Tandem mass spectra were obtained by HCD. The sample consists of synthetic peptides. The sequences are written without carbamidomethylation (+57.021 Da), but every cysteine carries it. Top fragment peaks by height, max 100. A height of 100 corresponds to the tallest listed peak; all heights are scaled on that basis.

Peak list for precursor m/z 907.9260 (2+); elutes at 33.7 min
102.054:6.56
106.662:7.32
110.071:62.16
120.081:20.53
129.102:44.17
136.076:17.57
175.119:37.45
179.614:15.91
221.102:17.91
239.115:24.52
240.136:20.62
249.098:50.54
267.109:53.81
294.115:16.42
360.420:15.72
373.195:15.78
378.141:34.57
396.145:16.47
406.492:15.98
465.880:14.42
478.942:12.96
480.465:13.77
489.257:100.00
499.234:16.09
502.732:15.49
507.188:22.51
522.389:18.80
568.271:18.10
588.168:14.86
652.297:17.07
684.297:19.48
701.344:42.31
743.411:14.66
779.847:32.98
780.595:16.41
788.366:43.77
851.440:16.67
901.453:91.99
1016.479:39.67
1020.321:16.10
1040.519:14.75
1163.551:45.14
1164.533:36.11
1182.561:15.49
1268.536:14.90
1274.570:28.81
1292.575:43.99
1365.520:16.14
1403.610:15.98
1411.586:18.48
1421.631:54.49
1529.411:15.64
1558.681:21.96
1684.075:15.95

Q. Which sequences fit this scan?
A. KQHEEFDLSPDQWR - 99%

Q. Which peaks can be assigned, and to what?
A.
y1 +R 175.119
y3 +QW 489.257
y5 +PD 701.344
y6 +S 788.366
y7 +L 901.453
y8 +D 1016.479
y9 +F 1163.551
y10 +E 1292.575
y11 +E 1421.631
y12 +H 1558.681
y12++ 779.847
b5 652.297
y10-H2O 1274.570
y11-H2O 1403.610
b2-NH3 240.136
internal HE-CO 239.115
internal HE-H2O 249.098
internal HE 267.109
E immonium 102.054
H immonium 110.071
F immonium 120.081

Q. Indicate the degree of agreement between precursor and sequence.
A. Error in ppm: -0.5 (calculated m/z 907.9265).